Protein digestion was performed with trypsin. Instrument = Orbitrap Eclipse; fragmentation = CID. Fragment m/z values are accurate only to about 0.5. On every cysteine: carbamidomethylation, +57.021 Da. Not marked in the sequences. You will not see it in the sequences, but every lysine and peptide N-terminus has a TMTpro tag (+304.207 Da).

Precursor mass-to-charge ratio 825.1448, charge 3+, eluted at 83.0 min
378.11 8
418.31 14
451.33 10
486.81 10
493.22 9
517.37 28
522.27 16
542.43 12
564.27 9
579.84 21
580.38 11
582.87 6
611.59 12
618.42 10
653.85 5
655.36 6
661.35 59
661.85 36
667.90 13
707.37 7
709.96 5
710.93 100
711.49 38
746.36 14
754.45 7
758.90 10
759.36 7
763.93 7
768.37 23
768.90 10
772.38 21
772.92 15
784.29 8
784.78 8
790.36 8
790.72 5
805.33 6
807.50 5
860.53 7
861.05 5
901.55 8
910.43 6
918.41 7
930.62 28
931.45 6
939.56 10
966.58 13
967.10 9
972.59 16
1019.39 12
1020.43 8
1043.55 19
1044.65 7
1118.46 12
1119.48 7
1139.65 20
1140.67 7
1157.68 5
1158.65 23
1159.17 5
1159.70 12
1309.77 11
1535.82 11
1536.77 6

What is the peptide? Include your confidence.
{"GAALELAPHGITVNAVLPGNVR": "secure"}

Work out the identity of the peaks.
  378.11 y7 2+
  542.43 y5
  582.87 b9 2+
  611.59 b10 2+
  667.90 b11 2+
  746.36 b5
  754.45 y7
  758.90 b13-H2O 2+
  768.37 b13 2+
  772.38 y15 2+
  807.50 y8-H2O
  860.53 b15 2+
  930.62 b7
  931.45 b7 iso1
  939.56 y9
  966.58 b17 2+
  1043.55 b19 2+
  1139.65 y11
  1140.67 y11 iso1
  1309.77 y13

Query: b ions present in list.
b5, b7, b9, b10, b11, b13, b15, b17 and b19.

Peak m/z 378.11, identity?
m/z: 378.11 | Ion: y7 2+ | Description: the last 7 residues (VLPGNVR), charge 2+